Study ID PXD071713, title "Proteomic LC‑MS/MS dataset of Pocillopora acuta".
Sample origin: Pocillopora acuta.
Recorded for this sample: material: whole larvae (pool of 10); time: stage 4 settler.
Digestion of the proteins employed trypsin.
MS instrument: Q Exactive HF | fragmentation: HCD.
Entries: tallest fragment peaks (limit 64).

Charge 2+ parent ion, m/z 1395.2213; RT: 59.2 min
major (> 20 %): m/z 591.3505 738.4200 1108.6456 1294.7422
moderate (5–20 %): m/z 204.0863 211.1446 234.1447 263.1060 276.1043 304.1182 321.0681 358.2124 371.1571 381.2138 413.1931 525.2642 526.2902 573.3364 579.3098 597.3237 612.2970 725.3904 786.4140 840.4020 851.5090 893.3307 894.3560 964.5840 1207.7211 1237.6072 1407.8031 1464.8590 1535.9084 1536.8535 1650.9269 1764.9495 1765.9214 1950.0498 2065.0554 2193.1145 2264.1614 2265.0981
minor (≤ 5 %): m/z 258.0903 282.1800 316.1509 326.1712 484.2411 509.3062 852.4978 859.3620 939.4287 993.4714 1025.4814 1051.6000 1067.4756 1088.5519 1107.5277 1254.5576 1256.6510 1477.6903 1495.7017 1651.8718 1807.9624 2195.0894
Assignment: LDSPIAGADGQNDAGLSVGSLLFPLFSK (99%)
Precursor error: -0.1 ppm
Intensity explained: 71%
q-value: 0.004
Source protein: Choloylglycine hydrolase/NAAA C-terminal domain-containing protein (PMEA_00025238, A0AAU9XLW7)
Residues: 86-113
Peptide ends: one end was not made by the enzyme
Marked peaks: 211.1446 internal PI | 234.1447 y2 | 282.1800 internal PIA | 316.1509 b3 | 358.2124 internal LFP | 381.2138 y3 | 525.2642 internal PIAGAD | 526.2902 b5 | 573.3364 y5-H2O | 579.3098 b6-H2O | 591.3505 y5 | 597.3237 b6 | 725.3904 b8 | 738.4200 y6 | 840.4020 b9 | 851.5090 y7 | 964.5840 y8 | 1025.4814 b11 | 1051.6000 y9 | 1088.5519 y22-NH3^2 | 1108.6456 y10 | 1207.7211 y11 | 1254.5576 b13 | 1294.7422 y12 | 1407.8031 y13 | 1464.8590 y14 | 1477.6903 b16-H2O | 1495.7017 b16 | 1535.9084 y15 | 1650.9269 y16 | 1764.9495 y17 | 1950.0498 y19 | 2065.0554 y20 | 2193.1145 y22 | 2264.1614 y23